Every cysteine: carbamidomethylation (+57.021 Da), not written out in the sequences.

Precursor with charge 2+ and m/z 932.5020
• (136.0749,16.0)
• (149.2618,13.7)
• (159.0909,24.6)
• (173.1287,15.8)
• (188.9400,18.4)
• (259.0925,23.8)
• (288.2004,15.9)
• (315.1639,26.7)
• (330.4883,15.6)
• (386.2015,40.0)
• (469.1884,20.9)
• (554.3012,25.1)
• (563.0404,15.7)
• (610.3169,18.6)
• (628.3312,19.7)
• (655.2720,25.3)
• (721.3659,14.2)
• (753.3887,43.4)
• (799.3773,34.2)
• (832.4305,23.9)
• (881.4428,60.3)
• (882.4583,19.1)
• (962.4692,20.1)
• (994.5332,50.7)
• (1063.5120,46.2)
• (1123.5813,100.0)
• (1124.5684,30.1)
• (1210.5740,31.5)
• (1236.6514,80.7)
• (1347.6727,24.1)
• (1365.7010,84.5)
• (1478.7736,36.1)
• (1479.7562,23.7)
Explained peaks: 288.2004: y2 +LR | 554.3012: y4 +HE | 753.3887: y6 +AQ | 881.4428: y7 +Q | 994.5332: y8 +L | 1123.5813: y9 +E | 1236.6514: y10 +I | 1365.7010: y11 +E | 1478.7736: y12 +L | 832.4305: y14^2+ +NA | 315.1639: b3 +TVN | 386.2015: b4 +A | 628.3312: b6 +LE | 1347.6727: y11-H2O | 610.3169: b6-H2O | 173.1287: a2
Peptide call: TVNALEIELQAQHELR
Match probability: 0.99
Modifications: none
Molecular formula: C80H134N24O27
Intensity explained: 63%
Precursor neutral mass: 1862.989 Da

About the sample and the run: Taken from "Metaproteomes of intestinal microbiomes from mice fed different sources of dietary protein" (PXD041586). Recorded for this sample: strain: C57BL/6J; material: feces; treatment: 20% casein protein diet. Digestion protease: trypsin. Acquired on Q Exactive HF with HCD.